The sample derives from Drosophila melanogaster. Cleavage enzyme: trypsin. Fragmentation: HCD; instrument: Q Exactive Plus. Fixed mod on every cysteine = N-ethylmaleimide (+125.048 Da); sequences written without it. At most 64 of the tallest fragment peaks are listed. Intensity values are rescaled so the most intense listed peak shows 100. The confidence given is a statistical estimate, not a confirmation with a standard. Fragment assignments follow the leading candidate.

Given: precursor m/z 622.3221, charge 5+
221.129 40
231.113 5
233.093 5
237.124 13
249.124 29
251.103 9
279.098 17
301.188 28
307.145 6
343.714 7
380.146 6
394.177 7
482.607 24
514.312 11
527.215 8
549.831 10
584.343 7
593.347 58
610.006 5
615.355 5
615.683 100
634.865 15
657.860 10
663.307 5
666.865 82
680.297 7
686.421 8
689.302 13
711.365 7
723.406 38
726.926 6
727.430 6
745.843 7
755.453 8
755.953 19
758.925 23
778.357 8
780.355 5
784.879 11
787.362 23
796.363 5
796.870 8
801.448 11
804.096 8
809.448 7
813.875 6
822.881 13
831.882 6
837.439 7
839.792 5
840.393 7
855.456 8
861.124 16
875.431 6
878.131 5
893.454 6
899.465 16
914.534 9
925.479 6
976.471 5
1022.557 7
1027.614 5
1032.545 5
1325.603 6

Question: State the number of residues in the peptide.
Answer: 28 residues.

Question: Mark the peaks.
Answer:
- 301.188: y3
- 686.421: y6
- 343.714: y6++
- 801.448: y7
- 914.534: y8
- 1027.614: y9
- 514.312: y9++
- 549.831: y10++
- 593.347: y11++
- 666.865: y12++
- 723.406: y13++
- 482.607: y13+++
- 758.925: y14++
- 809.448: y15++
- 1022.557: y19++
- 837.439: y23+++
- 861.124: y24+++
- 899.465: y25+++
- 249.124: b2
- 527.215: b4
- 689.302: b12++
- 745.843: b13++
- 796.363: b14++
- 831.882: b15++
- 893.454: b24+++
- 584.343: y11-H2O++
- 634.865: y12-CH4SO++
- 657.860: y12-H2O++
- 726.926: y14-CH4SO++
- 231.113: b2-H2O
- 394.177: b3-H2O
- 780.355: b7-H2O
- 680.297: b12-H2O++
- 787.362: b14-H2O++
- 822.881: b15-H2O++
- 221.129: a2
- 251.103: YD-CO internal
- 279.098: YD internal
- 380.146: TYD internal
- 727.430: y14-CH4SO++ 13C
- 796.870: b14++ 13C

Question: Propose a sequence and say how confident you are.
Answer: FTYDATVEHPSELTALM(+15.99)SALIDKKEPGK (secure)

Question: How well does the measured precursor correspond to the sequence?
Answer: That is an error of +6.7 ppm, since the calculated m/z is 622.3179.

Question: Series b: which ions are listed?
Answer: b2, b4, b12, b13, b14, b15 and b24.